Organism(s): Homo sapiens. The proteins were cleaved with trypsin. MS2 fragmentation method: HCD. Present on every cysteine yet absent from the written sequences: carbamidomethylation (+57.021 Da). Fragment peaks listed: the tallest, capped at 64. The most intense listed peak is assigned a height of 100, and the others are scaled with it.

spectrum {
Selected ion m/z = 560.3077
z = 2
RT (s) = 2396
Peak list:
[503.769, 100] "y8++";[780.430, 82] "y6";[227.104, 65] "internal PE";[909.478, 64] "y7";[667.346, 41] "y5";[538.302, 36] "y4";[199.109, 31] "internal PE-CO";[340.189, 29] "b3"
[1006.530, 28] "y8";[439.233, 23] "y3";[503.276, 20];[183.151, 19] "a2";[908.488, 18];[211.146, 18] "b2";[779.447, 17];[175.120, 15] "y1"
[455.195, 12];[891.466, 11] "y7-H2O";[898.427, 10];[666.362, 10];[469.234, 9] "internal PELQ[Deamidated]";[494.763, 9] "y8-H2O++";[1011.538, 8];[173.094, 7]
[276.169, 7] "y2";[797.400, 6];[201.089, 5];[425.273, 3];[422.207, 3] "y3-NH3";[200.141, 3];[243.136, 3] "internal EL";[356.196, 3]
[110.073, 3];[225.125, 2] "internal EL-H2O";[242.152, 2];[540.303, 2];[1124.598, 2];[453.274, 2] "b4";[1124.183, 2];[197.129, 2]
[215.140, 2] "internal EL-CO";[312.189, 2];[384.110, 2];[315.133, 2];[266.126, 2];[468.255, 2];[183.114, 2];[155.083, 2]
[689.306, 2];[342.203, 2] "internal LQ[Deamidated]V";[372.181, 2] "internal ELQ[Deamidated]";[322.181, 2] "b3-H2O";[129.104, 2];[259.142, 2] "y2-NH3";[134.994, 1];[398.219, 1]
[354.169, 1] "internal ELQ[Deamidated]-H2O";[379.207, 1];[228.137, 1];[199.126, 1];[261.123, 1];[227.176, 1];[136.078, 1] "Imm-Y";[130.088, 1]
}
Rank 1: LPELQ[Deamidated]VYTR (0.99)
PTMs: deamidation on Q5; Calculated mass: 1118.5972 Da; Mass error: +3.3 ppm; Intensity explained: 79%; Cleavages seen: 8 of 8; Organism: Homo sapiens; Order not shown by the fragments: none